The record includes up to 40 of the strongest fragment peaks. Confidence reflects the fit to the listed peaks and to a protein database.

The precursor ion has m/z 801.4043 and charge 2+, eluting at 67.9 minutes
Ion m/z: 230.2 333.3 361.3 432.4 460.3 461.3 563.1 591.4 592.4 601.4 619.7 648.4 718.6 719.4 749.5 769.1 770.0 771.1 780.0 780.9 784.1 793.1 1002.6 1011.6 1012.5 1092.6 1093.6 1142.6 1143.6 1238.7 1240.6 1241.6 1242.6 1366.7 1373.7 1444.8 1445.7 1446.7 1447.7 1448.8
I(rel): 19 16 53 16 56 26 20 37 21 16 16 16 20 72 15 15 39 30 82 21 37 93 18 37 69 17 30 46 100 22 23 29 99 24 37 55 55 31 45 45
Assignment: [TMT6plex]-MVMGTTNQFSTR (99%)
Molecular formula: C64[13C]4H113N18[15N]O21S2; Theoretical neutral mass: 1600.7904 Da; Matched intensity: 22%; Bond coverage: 6 of 11; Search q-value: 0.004; Protein match: Endoplasmic reticulum aminopeptidase 1 (ERAP1, Q9NZ08); Species: Homo sapiens; Residues whose order the peaks leave open: T6-Q8, F9-R12
Annotation: 333.3: a1+, 361.3: b1+, 432.4: a2+, 460.3: b2+, 591.4: b3+, 648.4: b4+, 749.5: b5+, 1011.6: y9+, 1092.6: b8+, 1142.6: y10+, 1241.6: y11+

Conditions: Material from Homo sapiens was analysed. Protease used: trypsin. Instrument: Orbitrap Fusion Lumos (fragmentation by CID). MS2 resolution: low (0.5 m/z tolerance).